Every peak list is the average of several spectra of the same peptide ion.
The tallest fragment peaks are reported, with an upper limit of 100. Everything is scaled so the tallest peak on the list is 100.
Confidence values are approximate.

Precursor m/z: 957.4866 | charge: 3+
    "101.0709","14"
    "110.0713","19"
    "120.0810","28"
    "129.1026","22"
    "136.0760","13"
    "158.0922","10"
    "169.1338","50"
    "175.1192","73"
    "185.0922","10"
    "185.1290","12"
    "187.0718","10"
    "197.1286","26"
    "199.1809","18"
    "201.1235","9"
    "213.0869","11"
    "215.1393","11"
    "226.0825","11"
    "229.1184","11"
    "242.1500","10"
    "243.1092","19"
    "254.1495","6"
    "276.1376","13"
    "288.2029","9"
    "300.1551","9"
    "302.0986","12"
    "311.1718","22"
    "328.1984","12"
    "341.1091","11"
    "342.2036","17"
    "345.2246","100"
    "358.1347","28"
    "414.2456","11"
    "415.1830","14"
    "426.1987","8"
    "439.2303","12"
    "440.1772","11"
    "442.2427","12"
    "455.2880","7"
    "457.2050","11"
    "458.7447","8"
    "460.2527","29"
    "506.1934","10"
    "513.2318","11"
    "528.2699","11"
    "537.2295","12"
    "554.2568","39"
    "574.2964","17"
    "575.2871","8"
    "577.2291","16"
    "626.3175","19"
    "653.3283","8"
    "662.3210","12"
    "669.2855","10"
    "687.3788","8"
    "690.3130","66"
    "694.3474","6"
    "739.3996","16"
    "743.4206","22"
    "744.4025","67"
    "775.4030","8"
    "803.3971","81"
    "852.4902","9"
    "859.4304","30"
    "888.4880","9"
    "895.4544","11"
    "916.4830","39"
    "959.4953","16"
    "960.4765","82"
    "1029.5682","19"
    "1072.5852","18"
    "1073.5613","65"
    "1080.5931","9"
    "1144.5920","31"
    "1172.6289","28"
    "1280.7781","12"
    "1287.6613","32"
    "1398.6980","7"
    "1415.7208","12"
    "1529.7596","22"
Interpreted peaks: y(1) +R = 175.1192, y(2) +I = 288.2029, y(3) +G = 345.2246, y(4) +N(+0.98) = 460.2527, y(5) +N = 574.2964, y(6) +L = 687.3788, y(7) +G = 744.4025, y(8) +D = 859.4304, y(9) +T = 960.4765, y(10) +I = 1073.5613, y(11) +V = 1172.6289, y(12) +D = 1287.6613, y(13) +Q = 1415.7208, b(2) +M(+15.99)K = 276.1376, b(4) +DD = 506.1934, b(5) +A = 577.2291, b(6) +I = 690.3130, b(7) +I = 803.3971, b(8) +I = 916.4830, b(8)++ = 458.7447, b(9) +L = 1029.5682, b(10) +D = 1144.5920, y(1)-NH3 = 158.0922, y(3)-NH3 = 328.1984, y(4)-H2O = 442.2427, y(13)-NH3 = 1398.6980, b(5)-CH4SO = 513.2318, b(6)-CH4SO = 626.3175, b(7)-CH4SO = 739.3996, b(8)-CH4SO = 852.4902, b(10)-CH4SO = 1080.5931, a(6) = 662.3210, a(7) = 775.4030, a(8) = 888.4880, internal PV-CO = 169.1338, internal DP-CO = 185.0922, internal AI = 185.1290, internal DA = 187.0718, internal PV = 197.1286, internal LD-CO = 201.1235, internal DP = 213.0869, internal IT = 215.1393, internal LD = 229.1184, internal DAI = 300.1551, internal DDA = 302.0986, internal ILD = 342.2036, internal DDAI = 415.1830, internal IILD = 455.2880, immonium Q = 101.0709
Proposed sequence: M(+15.99)KDDAIIILDPVN(+0.98)QDVITDGLNN(+0.98)GIR, 99%
Modifications: oxidation on M1, deamidation on N13 and deamidation on N23; Backbone bonds with an ion: 21 of 25; Source protein: Aspartate-semialdehyde dehydrogenase (asd, P0A9Q9); Position in protein: 103-128; Organism: Escherichia coli

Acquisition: Sample from Escherichia coli. Fragmentation method: HCD.